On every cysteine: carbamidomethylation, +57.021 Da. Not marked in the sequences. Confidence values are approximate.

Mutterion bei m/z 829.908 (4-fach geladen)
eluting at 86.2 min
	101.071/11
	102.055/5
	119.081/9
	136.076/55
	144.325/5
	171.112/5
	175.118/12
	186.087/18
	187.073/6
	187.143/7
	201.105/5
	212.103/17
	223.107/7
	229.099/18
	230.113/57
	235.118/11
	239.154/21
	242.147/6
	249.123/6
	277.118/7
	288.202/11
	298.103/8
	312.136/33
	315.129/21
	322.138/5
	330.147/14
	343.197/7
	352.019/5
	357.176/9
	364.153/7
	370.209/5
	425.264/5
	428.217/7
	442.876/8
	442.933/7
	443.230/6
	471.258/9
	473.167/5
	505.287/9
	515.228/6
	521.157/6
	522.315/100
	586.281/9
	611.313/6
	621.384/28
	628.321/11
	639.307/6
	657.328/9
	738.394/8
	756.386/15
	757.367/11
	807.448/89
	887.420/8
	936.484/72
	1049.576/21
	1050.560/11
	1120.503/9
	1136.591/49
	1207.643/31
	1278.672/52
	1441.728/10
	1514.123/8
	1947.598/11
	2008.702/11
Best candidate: TQLQDAVPMTLGQEFESYAASLEGEVPHIR, firm
Explained intensity: 81%
Bonds covered: 18 of 29
From protein: Aspartate ammonia-lyase (HMPREF9195_00168, A0AA87NP35)
Order not fixed by the main ion series: T1-Q2, P8-S17, G24-E25
Identified fragments:
  101.07 imm(Q)
  102.06 imm(E)
  136.08 imm(Y)
  171.11 int. AV
  175.12 y1
  186.09 int. GQ
  187.07 int. DA
  201.11 int. PM-CO
  212.10 b2-H2O
  229.10 int. PM
  230.11 b2
  235.12 int. PH
  242.15 int. QL
  249.12 int. EF-CO
  277.12 int. EF
  288.20 y2
  312.14 int. PMT-H2O
  315.13 int. QDA
  322.14 int. SYA
  330.15 int. PMT
  343.20 b3
  357.18 int. LQD
  370.21 int. QLQ
  425.26 y3
  443.23 int. PMTL
  471.26 b4
  505.29 y4-NH3
  522.32 y4
  586.28 b5
  621.38 y5
  639.31 b6-H2O
  657.33 b6
  756.39 b7
  807.45 y7
  936.48 y8
  1049.58 y9
  1136.59 y10
  1207.64 y11
  1278.67 y12
  1441.73 y13

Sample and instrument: Experimental condition: material: cell pellet. Proteolytic enzyme: trypsin. The experiment used Q Exactive as its mass spectrometer.